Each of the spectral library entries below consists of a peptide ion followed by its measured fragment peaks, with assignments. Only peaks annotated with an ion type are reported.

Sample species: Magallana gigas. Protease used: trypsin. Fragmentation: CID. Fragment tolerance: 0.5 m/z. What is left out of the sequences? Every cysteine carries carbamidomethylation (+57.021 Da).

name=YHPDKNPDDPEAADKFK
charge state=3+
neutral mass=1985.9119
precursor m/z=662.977
m/z	RelativeIntensity %	Annotation
844.1	100	y15++
301.2	20	b2
835.1	14	y15-H2O++
541.8	12	b9++
905.5	10	y8
654.9	9	b11++
453.4	7	y8++
510.8	5	y9++
906.5	4	y8 M+1
1082.4	3	b9
738.1	3	y13++
$$$$
Probability: 99%

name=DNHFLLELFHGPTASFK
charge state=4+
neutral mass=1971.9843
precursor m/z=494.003
m/z	RelativeIntensity %	Annotation
617.6	100	y11++
553.0	51	y10++
674.1	29	y12++
449.9	28	y12+++
608.5	23	y11-H2O++
627.3	21	b5
371.0	17	b6++
435.5	15	b7++
740.4	7	b6
628.3	6	b5 M+1
707.4	4	y7
741.4	3	b6 M+1
869.4	3	b7
$$$$
Probability: 99%